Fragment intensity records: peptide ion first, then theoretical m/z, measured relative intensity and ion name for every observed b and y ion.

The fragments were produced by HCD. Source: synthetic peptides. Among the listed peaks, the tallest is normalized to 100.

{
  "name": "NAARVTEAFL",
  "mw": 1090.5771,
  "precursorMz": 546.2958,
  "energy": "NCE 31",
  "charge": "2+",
  "ms2": [[132.102,20,"y1"],[186.087,5,"b2"],[257.124,1,"b3"],[279.170,30,"y2"],[307.174,1,"b6(2+)"],[350.207,1,"y3"],[371.696,11,"b7(2+)"],[407.214,13,"b8(2+)"],[413.226,3,"b4"],[480.749,2,"b9(2+)"],[512.294,2,"b5"],[613.342,5,"b6"],[742.384,29,"b7"],[813.421,100,"b8"],[835.467,1,"y7"],[906.504,8,"y8"],[960.490,33,"b9"],[977.541,1,"y9"]]
}

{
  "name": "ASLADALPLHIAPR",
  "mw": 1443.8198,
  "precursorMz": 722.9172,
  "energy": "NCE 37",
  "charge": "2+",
  "ms2": [[159.076,5,"b2"],[175.119,4,"y1"],[272.160,14,"b3"],[343.209,17,"y3"],[402.248,8,"y7(2+)"],[456.293,11,"y4"],[458.225,6,"b5"],[458.790,2,"y8(2+)"],[529.262,4,"b6"],[593.352,11,"y5"],[706.436,4,"y6"],[803.489,100,"y7"],[916.573,16,"y8"],[987.610,18,"y9"],[989.541,1,"b10"],[1102.637,21,"y10"],[1173.674,14,"y11"],[1286.758,1,"y12"]]
}

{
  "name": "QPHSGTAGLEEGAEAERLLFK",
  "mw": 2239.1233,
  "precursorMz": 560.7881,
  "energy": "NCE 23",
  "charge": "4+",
  "ms2": [[147.113,3,"y1"],[294.181,2,"y2"],[340.162,3,"b7(2+)"],[368.672,6,"b8(2+)"],[425.214,8,"b9(2+)"],[438.769,4,"y7(2+)"],[464.577,6,"y12(3+)"],[489.736,8,"b10(2+)"],[502.272,9,"y13(3+)"],[503.290,7,"y8(2+)"],[521.279,5,"y14(3+)"],[538.809,7,"y9(2+)"],[544.958,5,"y15(3+)"],[554.257,8,"b11(2+)"],[567.319,59,"y10(2+)"],[608.279,5,"b6"],[631.841,75,"y11(2+)"],[672.345,4,"y19(3+)"],[679.316,6,"b7"],[696.362,100,"y12(2+)"],[704.695,2,"y20(3+)"],[718.326,8,"b15(2+)"],[736.337,20,"b8"],[752.904,9,"y13(2+)"],[781.415,26,"y14(2+)"],[816.933,6,"y15(2+)"],[849.421,7,"b9"],[978.464,1,"b10"]]
}

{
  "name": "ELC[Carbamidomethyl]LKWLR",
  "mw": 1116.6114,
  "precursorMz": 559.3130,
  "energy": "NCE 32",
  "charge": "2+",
  "ms2": [[175.119,39,"y1"],[243.134,15,"b2"],[288.203,27,"y2"],[301.692,2,"y4(2+)"],[358.234,4,"y5(2+)"],[403.165,31,"b3"],[438.250,100,"y6(2+)"],[474.282,94,"y3"],[494.792,44,"y7(2+)"],[516.249,1,"b4"],[602.377,99,"y4"],[715.461,73,"y5"],[830.423,3,"b6"],[875.492,92,"y6"],[943.507,3,"b7"],[988.576,3,"y7"]]
}

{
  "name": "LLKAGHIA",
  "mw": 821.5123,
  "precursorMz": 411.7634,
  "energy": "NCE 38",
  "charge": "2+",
  "ms2": [[203.139,27,"y2"],[227.175,18,"b2"],[298.679,28,"y6(2+)"],[310.698,15,"b6(2+)"],[340.198,38,"y3"],[355.221,6,"y7(2+)"],[397.219,37,"y4"],[468.257,55,"y5"],[596.352,100,"y6"],[620.388,83,"b6"],[709.436,27,"y7"]]
}

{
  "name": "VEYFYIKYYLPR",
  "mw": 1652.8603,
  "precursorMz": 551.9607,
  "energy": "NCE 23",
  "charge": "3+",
  "ms2": [[229.118,32,"b2"],[272.172,2,"y2"],[356.195,1,"y5(2+)"],[385.256,2,"y3"],[392.182,3,"b3"],[420.242,3,"y6(2+)"],[476.784,2,"y7(2+)"],[548.319,3,"y4"],[558.316,8,"y8(2+)"],[631.850,15,"y9(2+)"],[711.382,5,"y5"],[713.382,100,"y10(2+)"],[777.903,33,"y11(2+)"],[839.477,2,"y6"]]
}